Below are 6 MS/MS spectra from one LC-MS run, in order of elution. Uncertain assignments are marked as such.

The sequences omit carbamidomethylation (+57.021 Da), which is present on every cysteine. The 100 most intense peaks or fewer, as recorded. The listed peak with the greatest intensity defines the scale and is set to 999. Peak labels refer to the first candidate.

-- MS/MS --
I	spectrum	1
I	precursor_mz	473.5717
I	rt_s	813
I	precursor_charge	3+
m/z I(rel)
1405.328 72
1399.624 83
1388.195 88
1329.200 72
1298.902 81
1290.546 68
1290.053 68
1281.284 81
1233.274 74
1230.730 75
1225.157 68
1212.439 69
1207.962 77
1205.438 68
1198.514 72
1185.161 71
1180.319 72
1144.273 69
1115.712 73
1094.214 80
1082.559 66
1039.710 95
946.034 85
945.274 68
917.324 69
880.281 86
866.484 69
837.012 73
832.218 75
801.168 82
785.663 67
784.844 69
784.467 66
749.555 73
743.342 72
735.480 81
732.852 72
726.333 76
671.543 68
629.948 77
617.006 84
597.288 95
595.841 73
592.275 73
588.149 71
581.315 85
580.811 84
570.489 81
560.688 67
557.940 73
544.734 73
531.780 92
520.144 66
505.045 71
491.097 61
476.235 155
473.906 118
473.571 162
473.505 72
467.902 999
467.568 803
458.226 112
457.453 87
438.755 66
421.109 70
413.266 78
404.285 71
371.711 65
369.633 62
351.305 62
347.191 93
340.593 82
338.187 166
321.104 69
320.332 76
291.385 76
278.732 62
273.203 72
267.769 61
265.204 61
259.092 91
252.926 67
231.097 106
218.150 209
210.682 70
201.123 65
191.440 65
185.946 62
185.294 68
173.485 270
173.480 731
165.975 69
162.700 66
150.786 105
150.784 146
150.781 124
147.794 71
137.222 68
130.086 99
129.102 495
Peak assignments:
218.150	y2
347.191	y3
476.235	y4
338.187	y6^2
580.811	y10^2
259.092	b2
129.102	y1-18
130.086	y1-17
201.123	y2-17
458.226	y4-18
597.288	b5-18
726.333	b6-18
592.275	b10-18^2
231.097	a2
467.568	p-18^3
473.571	p^3
467.902	p-18^3+i
473.906	p^3+i
581.315	y10^2+i
Sequence: EEVKEEAKEEAK [90%]
PTMs: none
Cleavages seen: 5 of 11

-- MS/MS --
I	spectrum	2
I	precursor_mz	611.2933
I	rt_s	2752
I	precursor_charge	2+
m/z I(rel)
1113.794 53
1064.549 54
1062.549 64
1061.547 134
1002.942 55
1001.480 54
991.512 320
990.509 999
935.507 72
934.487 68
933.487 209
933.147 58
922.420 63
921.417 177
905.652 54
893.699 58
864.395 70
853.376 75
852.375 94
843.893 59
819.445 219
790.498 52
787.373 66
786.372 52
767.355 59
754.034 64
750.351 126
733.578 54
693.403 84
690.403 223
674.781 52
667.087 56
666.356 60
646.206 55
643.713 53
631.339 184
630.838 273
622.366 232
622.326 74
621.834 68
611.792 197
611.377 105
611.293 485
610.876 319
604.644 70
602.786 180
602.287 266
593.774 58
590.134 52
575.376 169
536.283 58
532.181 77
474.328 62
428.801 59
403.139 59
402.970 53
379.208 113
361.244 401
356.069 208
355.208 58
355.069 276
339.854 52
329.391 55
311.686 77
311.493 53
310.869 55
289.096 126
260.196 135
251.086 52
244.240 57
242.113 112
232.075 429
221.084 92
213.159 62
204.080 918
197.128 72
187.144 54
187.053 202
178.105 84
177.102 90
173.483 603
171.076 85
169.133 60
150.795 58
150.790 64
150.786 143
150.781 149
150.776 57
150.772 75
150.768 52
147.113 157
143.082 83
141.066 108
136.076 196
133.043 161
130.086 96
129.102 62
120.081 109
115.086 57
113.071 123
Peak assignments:
147.113	y1
260.196	y2
361.244	y3
474.328	y4
575.376	y5
690.403	y6
819.445	y7
933.487	y8
990.509	y9
1061.547	y10
232.075	b2
289.096	b3
403.139	b4
532.181	b5
129.102	y1-18
130.086	y1-17
133.043	a1
204.080	a2
602.287	p-18^2
611.293	p^2
602.786	p-18^2+i
611.792	p^2+i
934.487	y8+i
991.512	y9+i
1062.549	y10+i
Sequence: CAGNEDTITLK [99%]
PTMs: only the fixed ones
Cleavages seen: 10 of 10
Probable co-eluting peptide: ADLGNGAQDGFR, charge 2, m/z 610.79; its peaks: y3 379.208, y7 750.351, y8 864.395, y9 921.417

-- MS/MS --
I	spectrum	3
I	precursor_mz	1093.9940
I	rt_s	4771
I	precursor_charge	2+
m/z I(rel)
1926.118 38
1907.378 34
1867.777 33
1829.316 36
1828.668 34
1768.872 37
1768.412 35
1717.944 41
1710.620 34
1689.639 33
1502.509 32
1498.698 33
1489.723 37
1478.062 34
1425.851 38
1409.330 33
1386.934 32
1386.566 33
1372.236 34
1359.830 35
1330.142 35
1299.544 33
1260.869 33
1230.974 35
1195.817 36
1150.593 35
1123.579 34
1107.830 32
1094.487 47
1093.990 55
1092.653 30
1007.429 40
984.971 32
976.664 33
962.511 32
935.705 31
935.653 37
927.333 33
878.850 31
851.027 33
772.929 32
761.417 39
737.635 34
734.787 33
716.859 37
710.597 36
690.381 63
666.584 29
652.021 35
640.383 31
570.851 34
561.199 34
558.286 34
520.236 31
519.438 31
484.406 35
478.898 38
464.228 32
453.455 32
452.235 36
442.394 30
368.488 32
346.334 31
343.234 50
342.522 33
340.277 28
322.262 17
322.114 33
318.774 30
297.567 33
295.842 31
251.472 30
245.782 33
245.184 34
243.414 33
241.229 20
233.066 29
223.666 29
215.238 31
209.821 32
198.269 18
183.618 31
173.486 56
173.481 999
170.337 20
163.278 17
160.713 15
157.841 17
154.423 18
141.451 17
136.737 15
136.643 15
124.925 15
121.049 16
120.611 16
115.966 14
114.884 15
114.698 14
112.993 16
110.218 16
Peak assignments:
343.234	y3
690.381	y6
761.417	y7
561.199	b6-18
1093.990	p^2
1094.487	p^2+i
Sequence: M[Oxidation]GSTDAEGLCGIAM[Oxidation]APSYPVK [60%]; none of these [40%]

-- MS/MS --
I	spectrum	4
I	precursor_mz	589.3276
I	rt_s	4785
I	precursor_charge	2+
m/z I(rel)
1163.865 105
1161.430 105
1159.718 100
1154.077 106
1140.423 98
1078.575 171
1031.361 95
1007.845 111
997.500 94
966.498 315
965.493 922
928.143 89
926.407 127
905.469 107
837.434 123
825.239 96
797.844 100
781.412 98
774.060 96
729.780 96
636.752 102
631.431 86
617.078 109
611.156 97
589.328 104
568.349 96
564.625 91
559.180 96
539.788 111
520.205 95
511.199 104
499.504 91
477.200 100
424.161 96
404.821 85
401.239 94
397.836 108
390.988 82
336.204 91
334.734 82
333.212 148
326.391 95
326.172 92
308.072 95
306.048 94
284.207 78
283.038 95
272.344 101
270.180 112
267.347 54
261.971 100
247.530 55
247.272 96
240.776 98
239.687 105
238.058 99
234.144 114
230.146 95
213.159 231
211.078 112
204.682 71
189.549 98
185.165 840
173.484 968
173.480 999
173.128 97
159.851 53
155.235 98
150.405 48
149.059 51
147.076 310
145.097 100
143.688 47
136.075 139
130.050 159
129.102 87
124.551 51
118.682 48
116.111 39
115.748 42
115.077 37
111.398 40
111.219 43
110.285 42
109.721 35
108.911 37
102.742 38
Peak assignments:
234.144	y2
333.212	y3
837.434	y7
965.493	y9
1078.575	y10
539.788	y10^2
213.159	b2
270.180	b3
129.102	y1-18
185.165	a2
589.328	p^2
966.498	y9+i
Sequence: VLGADEFIVSK [99%]
PTMs: none
Cleavages seen: 6 of 10

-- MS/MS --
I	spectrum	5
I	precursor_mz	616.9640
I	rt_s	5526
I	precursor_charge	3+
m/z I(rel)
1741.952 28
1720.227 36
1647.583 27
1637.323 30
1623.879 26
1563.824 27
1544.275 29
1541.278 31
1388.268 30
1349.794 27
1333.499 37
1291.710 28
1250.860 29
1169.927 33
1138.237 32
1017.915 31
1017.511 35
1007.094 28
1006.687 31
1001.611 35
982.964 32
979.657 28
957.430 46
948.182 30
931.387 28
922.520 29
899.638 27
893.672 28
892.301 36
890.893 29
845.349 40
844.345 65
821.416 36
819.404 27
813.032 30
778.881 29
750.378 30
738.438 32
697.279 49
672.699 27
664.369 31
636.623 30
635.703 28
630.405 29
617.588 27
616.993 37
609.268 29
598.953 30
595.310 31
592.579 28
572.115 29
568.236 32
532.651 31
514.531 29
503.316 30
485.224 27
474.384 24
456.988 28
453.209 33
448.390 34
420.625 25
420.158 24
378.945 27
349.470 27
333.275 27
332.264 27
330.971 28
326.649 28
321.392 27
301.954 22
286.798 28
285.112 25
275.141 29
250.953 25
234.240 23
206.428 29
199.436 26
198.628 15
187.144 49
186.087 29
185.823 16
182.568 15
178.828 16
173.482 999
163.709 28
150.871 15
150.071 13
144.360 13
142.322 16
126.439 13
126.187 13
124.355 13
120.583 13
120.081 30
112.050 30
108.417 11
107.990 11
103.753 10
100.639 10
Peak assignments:
750.378	y7
821.416	y8
453.209	b4
568.236	b5
697.279	b6
844.345	b7
957.430	b8
120.081	immonium F
845.349	b7+i
Sequence: [Acetyl]-SSVHDEFLAANAEFAAK [90%]
PTMs: acetylation on the N-terminus
Cleavages seen: 7 of 16

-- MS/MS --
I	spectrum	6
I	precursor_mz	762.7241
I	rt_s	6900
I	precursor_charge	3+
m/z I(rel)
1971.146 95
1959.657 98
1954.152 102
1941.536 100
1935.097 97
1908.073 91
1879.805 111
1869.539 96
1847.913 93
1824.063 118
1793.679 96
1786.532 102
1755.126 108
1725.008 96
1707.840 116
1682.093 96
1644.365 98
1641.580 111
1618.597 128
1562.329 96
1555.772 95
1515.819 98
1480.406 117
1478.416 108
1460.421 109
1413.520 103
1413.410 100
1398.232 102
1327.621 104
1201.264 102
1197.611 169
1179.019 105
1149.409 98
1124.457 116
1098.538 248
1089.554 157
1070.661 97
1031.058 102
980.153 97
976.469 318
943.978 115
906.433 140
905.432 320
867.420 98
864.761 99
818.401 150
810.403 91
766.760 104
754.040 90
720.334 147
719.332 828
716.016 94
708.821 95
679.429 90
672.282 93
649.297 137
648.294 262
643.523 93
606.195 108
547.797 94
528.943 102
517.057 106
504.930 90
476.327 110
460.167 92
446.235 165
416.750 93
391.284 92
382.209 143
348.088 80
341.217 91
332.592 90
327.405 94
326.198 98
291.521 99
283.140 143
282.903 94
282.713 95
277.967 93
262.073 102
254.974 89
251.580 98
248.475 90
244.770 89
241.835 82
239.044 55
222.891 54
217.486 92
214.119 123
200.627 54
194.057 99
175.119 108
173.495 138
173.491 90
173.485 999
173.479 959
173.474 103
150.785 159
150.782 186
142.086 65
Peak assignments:
175.119	y1
446.235	y4
648.294	y6
719.332	y7
818.401	y8
905.432	y9
976.469	y10
1089.554	y11
943.978	y20^2
214.119	b2
1098.538	b12
1197.611	b13
283.140	b3-18
382.209	b4-18
649.297	y6+i
720.334	y7+i
906.433	y9+i
Sequence: VNSVGPGSIATDVLASVASDEAAR [90%]
PTMs: none
Cleavages seen: 11 of 23

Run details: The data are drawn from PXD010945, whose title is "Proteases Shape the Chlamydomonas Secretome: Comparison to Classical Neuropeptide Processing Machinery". Organism of origin: Chlamydomonas reinhardtii. Recorded for this sample: material: soluble secretome of mating gametes; extract: SDS-PAGE gel slice, tryptic digest. The protease here was trypsin. Spectra were recorded on Orbitrap Fusion using HCD fragmentation.